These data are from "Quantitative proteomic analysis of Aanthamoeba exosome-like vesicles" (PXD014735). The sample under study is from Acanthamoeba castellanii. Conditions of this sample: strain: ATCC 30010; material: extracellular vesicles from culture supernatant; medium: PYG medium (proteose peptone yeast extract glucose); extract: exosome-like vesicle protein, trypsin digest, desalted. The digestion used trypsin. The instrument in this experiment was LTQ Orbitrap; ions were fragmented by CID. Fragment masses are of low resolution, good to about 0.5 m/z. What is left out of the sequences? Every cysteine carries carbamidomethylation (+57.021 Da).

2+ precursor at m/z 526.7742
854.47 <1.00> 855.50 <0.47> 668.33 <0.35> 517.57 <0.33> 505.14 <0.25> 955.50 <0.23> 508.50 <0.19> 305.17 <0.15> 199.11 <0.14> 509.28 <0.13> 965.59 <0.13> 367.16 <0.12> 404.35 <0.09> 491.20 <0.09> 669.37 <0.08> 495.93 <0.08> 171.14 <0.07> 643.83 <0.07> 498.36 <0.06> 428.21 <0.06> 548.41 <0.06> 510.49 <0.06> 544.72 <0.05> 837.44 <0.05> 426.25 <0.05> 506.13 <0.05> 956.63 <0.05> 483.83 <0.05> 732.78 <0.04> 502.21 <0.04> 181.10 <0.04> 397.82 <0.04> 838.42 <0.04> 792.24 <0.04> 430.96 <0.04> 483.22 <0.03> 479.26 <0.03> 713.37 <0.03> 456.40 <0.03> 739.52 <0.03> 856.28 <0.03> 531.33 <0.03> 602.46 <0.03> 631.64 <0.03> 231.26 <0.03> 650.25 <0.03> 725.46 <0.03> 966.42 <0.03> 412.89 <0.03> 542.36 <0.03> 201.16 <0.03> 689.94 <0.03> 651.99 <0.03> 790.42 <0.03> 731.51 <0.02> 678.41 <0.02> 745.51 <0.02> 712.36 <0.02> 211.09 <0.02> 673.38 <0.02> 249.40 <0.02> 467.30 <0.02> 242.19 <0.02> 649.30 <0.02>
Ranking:
1. PTWYTVSAK [99%]
PTMs: none
Formula: C50H73N11O14
Explained intensity: 63%
Cleavages seen: 6 of 8
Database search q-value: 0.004
From protein: Exported protein, putative (ACA1_207480, L8H0M4)
Location: 94-102
Observed mass: 1051.534 Da
Peak labels:
y7 854.47
y7 13C 855.50
y6 668.33
precursor-H2O^2 517.57
y5 505.14
y8 955.50
y3 305.17
b2 199.11
b3-H2O 367.16
y4 404.35
y6 13C 669.37
a2 171.14
y7-NH3 837.44
y5 13C 506.13
y8 13C 956.63
b2-H2O 181.10
y2-NH3 201.16
b5 649.30